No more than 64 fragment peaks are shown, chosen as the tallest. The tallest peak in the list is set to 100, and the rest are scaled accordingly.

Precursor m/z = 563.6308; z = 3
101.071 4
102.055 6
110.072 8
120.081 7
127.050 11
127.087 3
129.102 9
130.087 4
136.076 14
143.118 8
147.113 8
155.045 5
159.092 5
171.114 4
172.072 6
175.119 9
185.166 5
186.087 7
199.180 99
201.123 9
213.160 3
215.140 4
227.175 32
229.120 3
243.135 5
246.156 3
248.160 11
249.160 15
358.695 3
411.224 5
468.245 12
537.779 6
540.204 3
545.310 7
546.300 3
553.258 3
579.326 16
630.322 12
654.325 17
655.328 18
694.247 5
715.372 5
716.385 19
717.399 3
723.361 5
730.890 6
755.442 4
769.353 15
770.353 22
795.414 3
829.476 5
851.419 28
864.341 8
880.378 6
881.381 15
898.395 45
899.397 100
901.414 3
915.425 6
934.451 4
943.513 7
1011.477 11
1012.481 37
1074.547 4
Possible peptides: {"VEGMRPYTPLELAGR": "90%"}
PTMs: none | Molecular formula: C74H121N21O22S | Calculated mass: 1687.8716 Da | Error: -0.6 ppm | Intensity explained: 8% | Order not shown by the fragments: G3-T8, P9-L10, E11-G14
Ions assigned:
| m/z | ion |
|---|---|
| 175.12 | y1 |
| 545.31 | y5 |
| 755.44 | y7 |
| 730.89 | y13++ |
| 795.41 | y14++ |
| 229.12 | b2 |
| 934.45 | b8 |
| 201.12 | a2 |
| 102.06 | imm E |
| 136.08 | imm Y |
Looks chimeric with: LLEDWGYTK, 2+, precursor 562.78. Ions: y1 147.11, b2 227.18, y2 248.16, y3 411.22, y4 468.25, y5 654.33, y6 769.35, y7 898.40, y8 1011.48

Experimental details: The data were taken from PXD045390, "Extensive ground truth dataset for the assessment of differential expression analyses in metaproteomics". Digest: trypsin. Fragmentation: HCD; instrument: Orbitrap Exploris 480.